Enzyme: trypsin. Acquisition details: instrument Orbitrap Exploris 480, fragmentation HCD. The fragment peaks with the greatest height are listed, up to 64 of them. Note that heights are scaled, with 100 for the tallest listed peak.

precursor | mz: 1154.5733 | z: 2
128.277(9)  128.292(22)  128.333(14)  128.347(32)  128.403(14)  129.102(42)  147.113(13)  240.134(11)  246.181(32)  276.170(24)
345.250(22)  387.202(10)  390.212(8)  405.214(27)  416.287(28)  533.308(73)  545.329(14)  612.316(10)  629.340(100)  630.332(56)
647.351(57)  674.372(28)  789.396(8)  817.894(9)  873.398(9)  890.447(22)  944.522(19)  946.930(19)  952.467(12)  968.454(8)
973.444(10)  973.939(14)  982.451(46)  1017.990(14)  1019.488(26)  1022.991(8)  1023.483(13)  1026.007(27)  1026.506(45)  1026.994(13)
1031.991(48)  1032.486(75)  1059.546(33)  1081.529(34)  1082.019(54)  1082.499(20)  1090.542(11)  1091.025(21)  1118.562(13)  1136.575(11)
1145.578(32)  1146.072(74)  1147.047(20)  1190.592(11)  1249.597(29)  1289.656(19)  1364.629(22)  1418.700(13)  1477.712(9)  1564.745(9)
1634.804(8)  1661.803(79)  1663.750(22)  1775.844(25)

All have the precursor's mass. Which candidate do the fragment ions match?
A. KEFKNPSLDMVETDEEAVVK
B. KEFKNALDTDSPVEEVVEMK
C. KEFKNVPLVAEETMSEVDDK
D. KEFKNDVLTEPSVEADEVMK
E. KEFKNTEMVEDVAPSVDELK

Choice A, KEFKNPSLDMVETDEEAVVK.

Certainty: very high, 99%
Peak identities: 147.11 y1 +K | 246.18 y2 +V | 345.25 y3 +V | 416.29 y4 +A | 545.33 y5 +E | 674.37 y6 +E | 789.40 y7 +D | 890.45 y8 +T | 1019.49 y9 +E | 1118.56 y10 +V | 1249.60 y11 +M | 1364.63 y12 +D | 1477.71 y13 +L | 1564.75 y14 +S | 1661.80 y15 +P | 1775.84 y16 +N | 952.47 y17++ +K | 1026.01 y18++ +F | 405.21 b3 +KEF | 533.31 b4 +K | 647.35 b5 +N | 944.52 b8 +PSL | 1059.55 b9 +D | 1190.59 b10 +M | 1289.66 b11 +V | 1418.70 b12 +E | 817.89 b14++ +TD | 946.93 b16++ +EE | 982.45 b17++ +A | 1031.99 b18++ +V | 1081.53 b19++ +V | 129.10 y1-H2O | 1082.02 y19-NH3++ | 240.13 b2-H2O | 387.20 b3-H2O | 629.34 b5-H2O | 630.33 b5-NH3 | 873.40 b15-H2O++ | 973.44 b17-H2O++ | 973.94 b17-NH3++ | 1022.99 b18-H2O++ | 1023.48 b18-NH3++ | 1145.58 precursor-H2O++ | 1146.07 precursor-NH3++ | 276.17 int. FK | 390.21 int. FKN | 1026.51 y18++ iso1 | 1032.49 b18++ iso1